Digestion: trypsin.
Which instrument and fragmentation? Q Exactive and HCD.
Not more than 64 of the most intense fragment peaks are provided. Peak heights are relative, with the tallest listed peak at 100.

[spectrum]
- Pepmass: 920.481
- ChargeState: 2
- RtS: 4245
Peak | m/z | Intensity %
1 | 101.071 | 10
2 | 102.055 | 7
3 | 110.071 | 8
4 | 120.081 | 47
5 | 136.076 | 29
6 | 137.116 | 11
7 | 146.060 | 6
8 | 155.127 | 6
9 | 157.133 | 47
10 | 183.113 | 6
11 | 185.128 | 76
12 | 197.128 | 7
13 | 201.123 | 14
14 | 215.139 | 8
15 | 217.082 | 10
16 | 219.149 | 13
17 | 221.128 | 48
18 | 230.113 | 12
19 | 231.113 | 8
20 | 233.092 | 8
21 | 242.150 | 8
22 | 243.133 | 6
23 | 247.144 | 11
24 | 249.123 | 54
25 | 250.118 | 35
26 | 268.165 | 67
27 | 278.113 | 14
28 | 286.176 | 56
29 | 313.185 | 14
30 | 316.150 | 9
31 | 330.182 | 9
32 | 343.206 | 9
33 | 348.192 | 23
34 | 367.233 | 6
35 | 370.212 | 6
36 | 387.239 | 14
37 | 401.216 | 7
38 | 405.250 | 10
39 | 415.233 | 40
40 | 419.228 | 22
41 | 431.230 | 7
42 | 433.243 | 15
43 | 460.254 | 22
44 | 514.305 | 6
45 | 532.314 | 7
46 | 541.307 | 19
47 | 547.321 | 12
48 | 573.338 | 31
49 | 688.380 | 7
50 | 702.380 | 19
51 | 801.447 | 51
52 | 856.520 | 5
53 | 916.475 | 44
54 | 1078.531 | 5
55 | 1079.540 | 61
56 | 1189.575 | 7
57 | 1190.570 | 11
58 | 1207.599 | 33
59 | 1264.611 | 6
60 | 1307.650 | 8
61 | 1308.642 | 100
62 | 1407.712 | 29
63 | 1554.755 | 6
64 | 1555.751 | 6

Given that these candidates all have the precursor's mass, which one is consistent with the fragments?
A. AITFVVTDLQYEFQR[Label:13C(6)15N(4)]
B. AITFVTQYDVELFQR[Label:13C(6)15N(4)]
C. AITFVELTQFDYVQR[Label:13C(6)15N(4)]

Choose B, AITFVTQYDVELFQR[Label:13C(6)15N(4)]. Matching the b and y ions to the spectrum gives 9 for A, 14 for B and 8 for C.

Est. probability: 0.99
Matched peaks:
101.071	immonium Q
102.055	immonium E
120.081	immonium F
136.076	immonium Y
157.133	a2
183.113	VT-H2O internal
185.128	b2
197.128	IT-H2O internal
201.123	VT internal
215.139	IT internal
219.149	FV-CO internal
221.128	TF-CO internal
230.113	TQ internal
231.113	TF-H2O internal
243.133	EL internal
247.144	FV internal
249.123	TF internal
268.165	b3-H2O
286.176	b3
313.185	y2
330.182	TFV-H2O internal
348.192	TFV internal
405.250	a4
415.233	b4-H2O
433.243	b4
460.254	y3
514.305	b5-H2O
532.314	b5
573.338	y4
702.380	y5
801.447	y6
916.475	y7
1079.540	y8
1189.575	y9-H2O
1190.570	y9-NH3
1207.599	y9
1308.642	y10
1407.712	y11